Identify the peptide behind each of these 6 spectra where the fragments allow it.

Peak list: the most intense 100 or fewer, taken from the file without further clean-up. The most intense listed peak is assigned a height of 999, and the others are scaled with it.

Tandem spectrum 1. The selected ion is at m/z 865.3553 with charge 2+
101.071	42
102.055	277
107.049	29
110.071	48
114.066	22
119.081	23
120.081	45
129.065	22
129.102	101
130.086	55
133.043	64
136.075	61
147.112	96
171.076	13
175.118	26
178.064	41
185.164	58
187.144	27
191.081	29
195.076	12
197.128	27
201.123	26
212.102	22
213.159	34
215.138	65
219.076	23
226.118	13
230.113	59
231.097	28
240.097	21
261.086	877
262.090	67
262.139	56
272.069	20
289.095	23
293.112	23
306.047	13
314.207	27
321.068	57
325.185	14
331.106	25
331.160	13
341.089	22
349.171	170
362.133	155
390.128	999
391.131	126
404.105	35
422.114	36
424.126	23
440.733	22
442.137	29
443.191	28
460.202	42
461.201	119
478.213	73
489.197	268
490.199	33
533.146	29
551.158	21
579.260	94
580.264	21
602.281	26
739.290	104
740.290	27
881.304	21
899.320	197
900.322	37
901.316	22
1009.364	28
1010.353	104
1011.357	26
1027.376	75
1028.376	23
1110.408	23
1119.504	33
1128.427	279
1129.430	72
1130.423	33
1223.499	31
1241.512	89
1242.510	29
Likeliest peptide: YN[-17.0265]EVLTQC[+57.0215]C[+57.0215]TESDK
How sure: moderate
Fragment matches:
ion	m/z
y1	147.11
y2	262.14
y3	349.17
y4	478.21
y5	579.26
y6	739.29
y7	899.32
y8	1027.38
y9	1128.43
y10	1241.51
b2	261.09
b3	390.13
b4	489.20
b5	602.28
y1-H2O	129.10
y1-NH3	130.09
y3-H2O	331.16
y4-H2O	460.20
y7-H2O	881.30
y8-H2O	1009.36
y8-NH3	1010.35
y9-H2O	1110.41
y10-H2O	1223.50
a3	362.13
a4	461.20
int(VL-CO)	185.16
int(LT-CO)	187.14
int(LT-H2O)	197.13
int(TQ-H2O)	212.10
int(VL)	213.16
int(LT)	215.14
int(TQ)	230.11
int(TE)	231.10
int(QC[+57.0215])	289.10
int(VLT)	314.21
int(C[+57.0215]C[+57.0215])	321.07
int(C[+57.0215]C[+57.0215]T-H2O)	404.11
int(C[+57.0215]C[+57.0215]T)	422.11
int(C[+57.0215]C[+57.0215]TE)	551.16
imm(Q)	101.07
imm(E)	102.06
imm(C(cam))	133.04
imm(Y)	136.08
b2 13C	262.09
b3 13C	391.13
b4 13C	490.20
y5 13C	580.26
y6 13C	740.29
y7 13C	900.32
y8-NH3 13C	1011.36
y8 13C	1028.38
y9 13C	1129.43
y10 13C	1242.51

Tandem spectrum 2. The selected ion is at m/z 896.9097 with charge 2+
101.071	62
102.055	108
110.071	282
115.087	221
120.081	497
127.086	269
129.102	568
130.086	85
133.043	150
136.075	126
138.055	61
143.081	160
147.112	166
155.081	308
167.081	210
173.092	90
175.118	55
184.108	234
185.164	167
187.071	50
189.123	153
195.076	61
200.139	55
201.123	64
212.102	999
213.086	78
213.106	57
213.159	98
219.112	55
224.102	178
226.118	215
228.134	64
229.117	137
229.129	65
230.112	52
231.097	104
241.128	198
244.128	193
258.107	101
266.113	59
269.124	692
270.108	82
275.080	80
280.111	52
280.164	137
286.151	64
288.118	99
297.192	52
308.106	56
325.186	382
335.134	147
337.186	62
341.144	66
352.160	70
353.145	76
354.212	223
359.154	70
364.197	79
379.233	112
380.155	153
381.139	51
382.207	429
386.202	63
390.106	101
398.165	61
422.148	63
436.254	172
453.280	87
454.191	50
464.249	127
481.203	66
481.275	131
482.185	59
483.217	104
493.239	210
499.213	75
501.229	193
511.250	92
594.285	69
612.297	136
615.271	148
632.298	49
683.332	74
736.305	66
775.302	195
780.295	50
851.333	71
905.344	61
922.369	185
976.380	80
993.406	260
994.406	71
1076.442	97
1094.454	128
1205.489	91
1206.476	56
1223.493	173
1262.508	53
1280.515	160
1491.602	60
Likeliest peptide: AADKDNC[+57.0215]FATEGPNLVA
How sure: very strong
Modified residues: carbamidomethylation on C7
Molecular formula: C75H117N21O28S
Calculated mass: 1791.8098 Da
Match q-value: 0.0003
Fragment matches:
ion	m/z
y2	189.12
b2	143.08
b3	258.11
b4	386.20
b5	501.23
b6	615.27
b7	775.30
b8	922.37
b9	993.41
b10	1094.45
b11	1223.49
b12	1280.52
b14	1491.60
b5-H2O	483.22
b8-NH3	905.34
b9-NH3	976.38
b10-H2O	1076.44
b11-H2O	1205.49
b11-NH3	1206.48
b12-H2O	1262.51
a2	115.09
a3	230.11
int(GPN)	269.12
int(TEG-H2O)	270.11
int(TEG)	288.12
int(PNL)	325.19
int(DKD)	359.15
int(GPNL)	382.21
int(DNC[+57.0215])	390.11
int(EGPN)	398.17
int(NC[+57.0215]F)	422.15
imm(E)	102.06
imm(F)	120.08
imm(C(cam))	133.04
b9 13C	994.41

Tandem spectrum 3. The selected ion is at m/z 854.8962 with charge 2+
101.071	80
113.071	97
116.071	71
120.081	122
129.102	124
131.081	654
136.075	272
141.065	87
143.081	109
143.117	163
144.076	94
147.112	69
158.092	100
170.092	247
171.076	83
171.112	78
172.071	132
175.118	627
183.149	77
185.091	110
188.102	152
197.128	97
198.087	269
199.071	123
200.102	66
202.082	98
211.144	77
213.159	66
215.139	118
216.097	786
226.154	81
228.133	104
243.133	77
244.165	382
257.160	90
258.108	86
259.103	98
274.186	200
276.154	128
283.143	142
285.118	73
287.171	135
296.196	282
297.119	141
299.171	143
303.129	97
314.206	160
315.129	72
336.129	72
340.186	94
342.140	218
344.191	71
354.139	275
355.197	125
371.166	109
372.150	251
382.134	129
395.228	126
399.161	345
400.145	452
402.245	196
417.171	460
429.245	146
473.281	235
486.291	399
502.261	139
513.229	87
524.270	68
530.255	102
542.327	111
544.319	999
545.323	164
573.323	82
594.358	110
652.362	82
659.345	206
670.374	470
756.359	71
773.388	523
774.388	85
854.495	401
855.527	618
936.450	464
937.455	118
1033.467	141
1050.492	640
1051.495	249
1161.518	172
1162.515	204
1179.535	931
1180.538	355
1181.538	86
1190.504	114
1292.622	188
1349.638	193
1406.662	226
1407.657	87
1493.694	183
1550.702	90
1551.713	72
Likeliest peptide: [+57.0215]-TGSGGIENYNDAAQVR
How sure: weak
Fragment matches:
ion	m/z
y1	175.12
y2	274.19
y3	402.25
y4	473.28
y5	544.32
y6	659.35
y7	773.39
y8	936.45
y9	1050.49
y10	1179.54
y11	1292.62
y12	1349.64
y13	1406.66
y14	1493.69
y15	1550.70
b2	216.10
b3	303.13
b5	417.17
b6	530.26
y1-NH3	158.09
y2-NH3	257.16
y7-NH3	756.36
y9-NH3	1033.47
y10-H2O	1161.52
y10-NH3	1162.52
b2-H2O	198.09
b3-H2O	285.12
b4-H2O	342.14
b5-H2O	399.16
a1	131.08
a2	188.10
a6	502.26
int(AA)	143.08
int(GI-CO)	143.12
int(GI)	171.11
int(AQ)	200.10
int(GSG)	202.08
int(IE-CO)	215.14
int(QV)	228.13
int(IE)	243.13
int(DAA)	258.11
int(GSGG)	259.10
int(AQV)	299.17
int(NDAA)	372.15
imm(Q)	101.07
imm(Y)	136.08
y5 13C	545.32
y7 13C	774.39
y8 13C	937.46
y9 13C	1051.50
y10 13C	1180.54
y10 13C2	1181.54
y13 13C	1407.66
y15 13C	1551.71

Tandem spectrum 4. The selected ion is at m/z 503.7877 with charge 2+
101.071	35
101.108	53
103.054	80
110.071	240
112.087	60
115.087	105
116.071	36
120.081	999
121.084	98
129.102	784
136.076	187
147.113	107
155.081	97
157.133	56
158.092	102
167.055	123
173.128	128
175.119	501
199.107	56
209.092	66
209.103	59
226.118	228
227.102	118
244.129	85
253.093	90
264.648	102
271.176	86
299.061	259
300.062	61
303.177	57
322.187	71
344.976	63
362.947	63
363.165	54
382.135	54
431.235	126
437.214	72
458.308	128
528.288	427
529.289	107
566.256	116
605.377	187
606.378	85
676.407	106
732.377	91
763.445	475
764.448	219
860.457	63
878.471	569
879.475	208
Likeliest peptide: KDSAFGLLR
How sure: very strong
Modified residues: none
Molecular formula: C45H75N13O13
Calculated mass: 1005.5607 Da
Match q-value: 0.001
Fragment matches:
ion	m/z
y1	175.12
y4	458.31
y5	605.38
y6	676.41
y7	763.45
y8	878.47
b2	244.13
y1-NH3	158.09
y2-NH3	271.18
y8-H2O	860.46
b2-H2O	226.12
b2-NH3	227.10
a1	101.11
int(SAFG)	363.17
imm(R-NH3)	112.09
imm(F)	120.08
imm(F) 13C	121.08
y5 13C	606.38
y7 13C	764.45
y8 13C	879.48

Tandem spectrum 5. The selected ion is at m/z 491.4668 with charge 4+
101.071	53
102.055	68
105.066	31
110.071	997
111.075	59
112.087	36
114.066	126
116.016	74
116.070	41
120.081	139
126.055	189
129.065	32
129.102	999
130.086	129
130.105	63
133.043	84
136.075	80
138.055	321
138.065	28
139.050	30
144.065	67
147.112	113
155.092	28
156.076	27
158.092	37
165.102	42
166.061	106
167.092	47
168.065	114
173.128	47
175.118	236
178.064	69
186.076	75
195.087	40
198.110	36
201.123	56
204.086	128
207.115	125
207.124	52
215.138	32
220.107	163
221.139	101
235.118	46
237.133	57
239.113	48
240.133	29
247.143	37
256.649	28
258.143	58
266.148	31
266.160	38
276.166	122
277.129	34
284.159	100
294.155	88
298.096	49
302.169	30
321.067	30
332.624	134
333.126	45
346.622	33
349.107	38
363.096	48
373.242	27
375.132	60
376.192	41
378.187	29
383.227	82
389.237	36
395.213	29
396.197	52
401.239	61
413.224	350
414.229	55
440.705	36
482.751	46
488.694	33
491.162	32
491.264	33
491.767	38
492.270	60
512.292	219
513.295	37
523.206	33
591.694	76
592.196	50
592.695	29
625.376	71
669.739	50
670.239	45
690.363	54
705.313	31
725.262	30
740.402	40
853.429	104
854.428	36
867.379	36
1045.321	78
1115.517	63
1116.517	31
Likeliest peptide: [+57.0215]-VHC[+57.0215]C[+57.0215]PHGASC[+57.0215]DLVHTR
How sure: weak
Competing matches: VHC[+57.0215]C[+57.0215]PH[+57.0215]GASC[+57.0215]DLVHTR (very weak); VH[+57.0215]C[+57.0215]C[+57.0215]PHGASC[+57.0215]DLVHTR (very weak)
The site of the modification is ambiguous.
Fragment matches for the first candidate:
ion	m/z
y1	175.12
y2	276.17
y3	413.22
y3++	207.12
y4	512.29
y4++	256.65
y5	625.38
y6	740.40
y10	1115.52
b2	294.16
b8++	488.69
b11++	669.74
y1-NH3	158.09
y3-H2O	395.21
y3-NH3	396.20
y3-H2O++	198.11
b9-H2O++	523.21
a1	129.10
a2	266.16
int(GA-CO)	101.07
int(GA)	129.07
int(HG-CO)	167.09
int(HG)	195.09
int(PH-CO)	207.12
int(PH)	235.12
int(VH)	237.13
int(HT)	239.11
int(HC[+57.0215])	298.10
int(C[+57.0215]C[+57.0215])	321.07
int(SC[+57.0215]D)	363.10
imm(H)	110.07
imm(R-NH3)	112.09
imm(C(cam))	133.04
imm(H) 13C	111.08
a1 13C	130.11
y3 13C	414.23
y4 13C	513.30
b11++ 13C	670.24
y10 13C	1116.52

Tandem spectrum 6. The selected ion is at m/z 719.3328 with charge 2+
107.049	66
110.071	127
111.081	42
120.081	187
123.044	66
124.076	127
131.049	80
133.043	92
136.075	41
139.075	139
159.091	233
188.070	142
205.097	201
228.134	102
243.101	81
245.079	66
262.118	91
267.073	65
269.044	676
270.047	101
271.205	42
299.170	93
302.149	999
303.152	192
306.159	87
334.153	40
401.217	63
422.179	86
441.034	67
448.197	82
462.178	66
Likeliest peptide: WFNLAVGSTC[+57.0215]PW
How sure: moderate
Fragment matches:
ion	m/z
y1	205.10
y2	302.15
y3	462.18
b2	334.15
b3	448.20
a2	306.16
int(NL)	228.13
int(FN)	262.12
int(NLA)	299.17
imm(F)	120.08
imm(C(cam))	133.04
imm(W)	159.09
y2 13C	303.15

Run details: Material from Rattus norvegicus was analysed. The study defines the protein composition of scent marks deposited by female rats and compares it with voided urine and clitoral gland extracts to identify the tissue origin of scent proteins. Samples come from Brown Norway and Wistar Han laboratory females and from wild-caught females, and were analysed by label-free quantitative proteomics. The peptides come from proteins digested with trypsin.